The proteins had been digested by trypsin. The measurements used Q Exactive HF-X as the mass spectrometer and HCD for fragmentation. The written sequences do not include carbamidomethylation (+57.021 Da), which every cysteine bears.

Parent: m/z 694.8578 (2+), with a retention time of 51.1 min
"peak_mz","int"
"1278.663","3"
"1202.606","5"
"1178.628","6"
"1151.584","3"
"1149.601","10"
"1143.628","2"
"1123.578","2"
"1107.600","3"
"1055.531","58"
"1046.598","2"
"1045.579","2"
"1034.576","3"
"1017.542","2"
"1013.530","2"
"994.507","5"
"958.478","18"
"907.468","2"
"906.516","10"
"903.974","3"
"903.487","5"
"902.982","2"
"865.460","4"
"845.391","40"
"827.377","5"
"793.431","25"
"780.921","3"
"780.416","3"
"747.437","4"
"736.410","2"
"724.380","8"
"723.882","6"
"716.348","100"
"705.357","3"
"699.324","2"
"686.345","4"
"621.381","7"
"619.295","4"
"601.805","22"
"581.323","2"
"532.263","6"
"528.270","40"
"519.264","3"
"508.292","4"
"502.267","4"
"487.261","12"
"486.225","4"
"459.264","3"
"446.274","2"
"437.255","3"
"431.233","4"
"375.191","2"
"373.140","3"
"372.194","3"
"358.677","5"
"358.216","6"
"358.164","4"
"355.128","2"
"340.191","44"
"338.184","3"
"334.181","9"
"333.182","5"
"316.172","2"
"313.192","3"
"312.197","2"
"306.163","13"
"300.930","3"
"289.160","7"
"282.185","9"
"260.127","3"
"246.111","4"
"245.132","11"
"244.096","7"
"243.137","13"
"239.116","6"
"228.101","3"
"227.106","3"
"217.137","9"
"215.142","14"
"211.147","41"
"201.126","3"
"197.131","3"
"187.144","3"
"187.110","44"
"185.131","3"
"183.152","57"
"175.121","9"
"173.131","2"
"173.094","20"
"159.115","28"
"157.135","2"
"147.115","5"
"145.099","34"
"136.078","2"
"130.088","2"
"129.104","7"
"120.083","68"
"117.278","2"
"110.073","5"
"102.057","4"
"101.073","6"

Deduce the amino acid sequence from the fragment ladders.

Neutral precursor mass: 1387.701 Da, from m/z 694.8578 at charge 2+.

The y series is read from the C-terminus and starts from water plus a proton (19.018):
y1 175.121: +156.103 = R
y2 306.163: +131.042 = M
y4 532.263: +226.100 = maybe E + P; order not shown
y5 619.295: +87.032 = S
y6 716.348: +97.053 = P
y7 845.391: +129.043 = E
y8 958.478: +113.087 = L/I
y9 1055.531: +97.053 = P
y10 1202.606: +147.075 = F
Remaining mass between the last y ion and MH+: 186.10 = maybe S + V; order not shown

b ions: N-terminus first, starting mass one proton (1.007):
b2 187.110: +186.103 = maybe S + V; order not shown
b3 334.181: +147.071 = F
b4 431.233: +97.052 = P

That gives (186.103 Da)FPLEPS(226.100 Da)MR; these steps do not settle the rest. L = Leu or Ile.

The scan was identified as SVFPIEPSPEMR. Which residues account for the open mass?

SV accounts for the 186.103 gap (calc. 186.100).
PE accounts for the 226.100 gap (calc. 226.095).
Its calculated mass is 1387.681 Da, and the precursor gives 1387.701.

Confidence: 99%
Identified fragments:
* 102.057 = imm(E)
* 120.083 = imm(F)
* 159.115 = a2
* 175.121 = y1
* 183.152 = PI-CO internal
* 187.110 = b2
* 211.147 = PI internal
* 215.142 = IE-CO internal
* 217.137 = FP-CO internal
* 227.106 = EP internal
* 243.137 = IE internal
* 245.132 = FP internal
* 306.163 = y2
* 316.172 = b3-H2O
* 334.181 = b3
* 340.191 = PIE internal
* 358.216 = FPI internal
* 358.677 = y6++
* 431.233 = b4
* 487.261 = FPIE internal
* 519.264 = y9-H2O++
* 528.270 = y9++
* 532.263 = y4
* 601.805 = y10++
* 619.295 = y5
* 686.345 = precursor-NH3++
* 699.324 = y6-NH3
* 716.348 = y6
* 827.377 = y7-H2O
* 845.391 = y7
* 958.478 = y8
* 1055.531 = y9
* 1202.606 = y10